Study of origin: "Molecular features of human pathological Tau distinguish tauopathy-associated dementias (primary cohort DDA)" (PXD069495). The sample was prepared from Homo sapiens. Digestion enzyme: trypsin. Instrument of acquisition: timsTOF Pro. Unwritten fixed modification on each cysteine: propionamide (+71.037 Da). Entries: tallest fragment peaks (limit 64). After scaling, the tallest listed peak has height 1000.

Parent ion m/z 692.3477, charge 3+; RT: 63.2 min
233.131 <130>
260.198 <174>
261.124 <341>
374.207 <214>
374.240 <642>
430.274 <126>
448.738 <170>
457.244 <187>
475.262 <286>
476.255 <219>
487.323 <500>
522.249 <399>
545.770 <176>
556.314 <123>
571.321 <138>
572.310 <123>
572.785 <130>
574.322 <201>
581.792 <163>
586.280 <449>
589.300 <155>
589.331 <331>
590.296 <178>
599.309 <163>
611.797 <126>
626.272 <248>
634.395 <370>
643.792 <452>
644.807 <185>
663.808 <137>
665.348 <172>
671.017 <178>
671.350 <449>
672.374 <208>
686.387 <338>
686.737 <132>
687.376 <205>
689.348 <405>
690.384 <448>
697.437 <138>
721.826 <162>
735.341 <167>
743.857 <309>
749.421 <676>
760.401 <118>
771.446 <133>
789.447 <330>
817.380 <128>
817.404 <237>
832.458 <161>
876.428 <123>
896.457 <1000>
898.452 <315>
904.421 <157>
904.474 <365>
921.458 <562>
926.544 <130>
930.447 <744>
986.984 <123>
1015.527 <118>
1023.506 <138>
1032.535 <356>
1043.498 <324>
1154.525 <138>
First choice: SKPYLTVDQM[Oxidation]M[Oxidation]DFINLK
Est. probability: 99%
Modifications: oxidation on M10 and oxidation on M11 | Calculated monoisotopic mass: 2074.0115 Da | Mass error: +4.7 ppm | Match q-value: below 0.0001 | Source protein: 1-phosphatidylinositol 4,5-bisphosphate phosphodiesterase beta-1 (PLCB1, Q9NQ66) | Location: 236-252 | Neutral mass: 2074.021 Da | Order taken from the database: S1-K2, P3-Y4, L16-K17
Fragment ions:
m/z 260.198: y2
m/z 374.240: y3
m/z 487.323: y4
m/z 634.395: y5
m/z 749.421: y6
m/z 896.457: y7
m/z 448.738: y7 2+
m/z 1043.498: y8
m/z 522.249: y8 2+
m/z 586.280: y9 2+
m/z 643.792: y10 2+
m/z 743.857: y12 2+
m/z 930.447: y15 2+
m/z 476.255: b4
m/z 589.331: b5
m/z 690.384: b6
m/z 789.447: b7
m/z 904.474: b8
m/z 1032.535: b9
m/z 590.296: b10 2+
m/z 663.808: b11 2+
m/z 832.458: y7-CH4SO
m/z 1154.525: y9-NH3
m/z 611.797: y10-CH4SO 2+
m/z 735.341: y12-NH3 2+
m/z 898.452: y15-CH4SO 2+
m/z 921.458: y15-H2O 2+
m/z 571.321: b5-H2O
m/z 572.310: b5-NH3
m/z 672.374: b6-H2O
m/z 771.446: b7-H2O
m/z 1015.527: b9-NH3
m/z 671.017: parent-CH4SO 3+
m/z 233.131: int. PY-CO
m/z 261.124: int. PY
m/z 374.207: int. PYL
m/z 574.322: int. PYLTV
m/z 689.348: int. PYLTVD